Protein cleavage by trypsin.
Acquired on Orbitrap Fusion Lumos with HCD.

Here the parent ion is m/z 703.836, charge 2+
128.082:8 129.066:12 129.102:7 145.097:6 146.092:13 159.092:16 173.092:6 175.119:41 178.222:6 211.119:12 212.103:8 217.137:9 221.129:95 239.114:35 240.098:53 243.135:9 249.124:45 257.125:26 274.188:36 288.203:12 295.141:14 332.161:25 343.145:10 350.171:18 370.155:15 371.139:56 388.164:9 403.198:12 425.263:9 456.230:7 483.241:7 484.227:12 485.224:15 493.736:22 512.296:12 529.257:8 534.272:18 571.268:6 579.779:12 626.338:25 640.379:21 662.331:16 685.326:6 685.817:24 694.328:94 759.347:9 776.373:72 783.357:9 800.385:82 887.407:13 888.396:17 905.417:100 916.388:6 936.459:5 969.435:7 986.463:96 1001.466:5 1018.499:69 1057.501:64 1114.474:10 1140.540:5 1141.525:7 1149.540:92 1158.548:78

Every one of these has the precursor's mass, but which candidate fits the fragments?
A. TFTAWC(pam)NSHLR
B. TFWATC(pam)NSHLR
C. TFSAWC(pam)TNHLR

A fits best.

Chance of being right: 0.90
Assignments:
m/z 175.119: y1
m/z 288.203: y2
m/z 425.263: y3
m/z 512.296: y4
m/z 626.338: y5
m/z 800.385: y6
m/z 986.463: y7
m/z 493.736: y7++
m/z 1057.501: y8
m/z 529.257: y8++
m/z 1158.548: y9
m/z 579.779: y9++
m/z 249.124: b2
m/z 350.171: b3
m/z 783.357: y6-NH3
m/z 969.435: y7-NH3
m/z 485.224: y7-NH3++
m/z 1140.540: y9-H2O
m/z 1141.525: y9-NH3
m/z 571.268: y9-NH3++
m/z 332.161: b3-H2O
m/z 403.198: b4-H2O
m/z 221.129: a2
m/z 145.097: internal TA-CO
m/z 173.092: internal TA
m/z 159.092: imm(W)